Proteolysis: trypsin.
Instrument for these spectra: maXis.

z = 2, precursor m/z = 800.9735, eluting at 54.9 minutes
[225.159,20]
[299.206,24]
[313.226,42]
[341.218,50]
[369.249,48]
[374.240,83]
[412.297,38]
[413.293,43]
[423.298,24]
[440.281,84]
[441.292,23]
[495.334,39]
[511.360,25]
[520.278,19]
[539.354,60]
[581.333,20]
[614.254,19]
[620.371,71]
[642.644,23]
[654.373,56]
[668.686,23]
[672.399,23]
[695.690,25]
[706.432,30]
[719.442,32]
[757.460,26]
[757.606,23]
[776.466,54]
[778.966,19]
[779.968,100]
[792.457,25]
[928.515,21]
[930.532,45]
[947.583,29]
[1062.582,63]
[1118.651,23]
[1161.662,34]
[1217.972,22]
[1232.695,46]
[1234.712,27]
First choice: VGLVAVDK(carb)GVFVLNK, 0.90
Modifications: carbamylation on K8
Formula: C74H125N19O20
Theoretical neutral mass: 1599.9348 Da
Mass error: -1.5 ppm
Intensity explained: 55%
Cleavages seen: 8 of 14
Order taken from the database: V1-V4, F11-V12, L13-K15
Peak annotations: int. GLVA (341.22) | b4 (369.25) | y3 (374.24) | b5 (440.28) | a6 (511.36) | b6 (539.35) | y10^2 (581.33) | y5 (620.37) | b7 (654.37) | y6 (719.44) | y7 (776.47) | parent-NH3^2 (792.46) | y8-NH3 (930.53) | y8 (947.58) | y9 (1062.58) | y10 (1161.66) | y11 (1232.70)